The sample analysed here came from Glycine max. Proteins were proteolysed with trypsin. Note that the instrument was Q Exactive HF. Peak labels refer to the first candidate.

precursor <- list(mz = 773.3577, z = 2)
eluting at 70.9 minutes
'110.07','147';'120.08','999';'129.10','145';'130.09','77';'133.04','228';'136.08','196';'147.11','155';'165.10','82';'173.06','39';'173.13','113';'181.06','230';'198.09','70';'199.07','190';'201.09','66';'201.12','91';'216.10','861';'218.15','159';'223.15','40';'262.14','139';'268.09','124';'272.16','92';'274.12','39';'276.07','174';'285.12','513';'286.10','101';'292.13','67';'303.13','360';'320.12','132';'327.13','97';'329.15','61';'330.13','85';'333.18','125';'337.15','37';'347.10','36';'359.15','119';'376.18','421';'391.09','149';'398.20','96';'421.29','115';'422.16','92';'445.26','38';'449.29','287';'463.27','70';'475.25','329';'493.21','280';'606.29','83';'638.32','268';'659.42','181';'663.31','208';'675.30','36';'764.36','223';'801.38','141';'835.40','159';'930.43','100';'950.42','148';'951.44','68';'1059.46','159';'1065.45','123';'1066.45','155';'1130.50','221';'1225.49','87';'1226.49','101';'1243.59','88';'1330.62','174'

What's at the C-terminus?
K = lysine.

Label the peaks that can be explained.
147.11 = y1, 262.14 = y2, 376.18 = y3, 475.25 = y4, 638.32 = y5, 801.38 = y6, 930.43 = y7, 1059.46 = y8, 1130.50 = y9, 1243.59 = y10, 1330.62 = y11, 216.10 = b2, 303.13 = b3, 129.10 = y1-H2O, 130.09 = y1-NH3, 359.15 = y3-NH3, 198.09 = b2-H2O, 199.07 = b2-NH3, 285.12 = b3-H2O, 286.10 = b3-NH3, 398.20 = b4-H2O, 764.36 = parent-H2O++, 173.13 = internal SL-CO, 201.09 = internal AE, 201.12 = internal SL, 272.16 = internal SLA, 327.13 = internal YY, 329.15 = internal VND, 330.13 = internal AEE, 422.16 = internal EEY, 136.08 = immonium Y

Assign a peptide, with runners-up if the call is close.
  SQSLAEEYYVNDK [firm]

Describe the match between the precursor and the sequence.
We calculate m/z 773.3570, so the error is +0.9 ppm.

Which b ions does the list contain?
b2 and b3.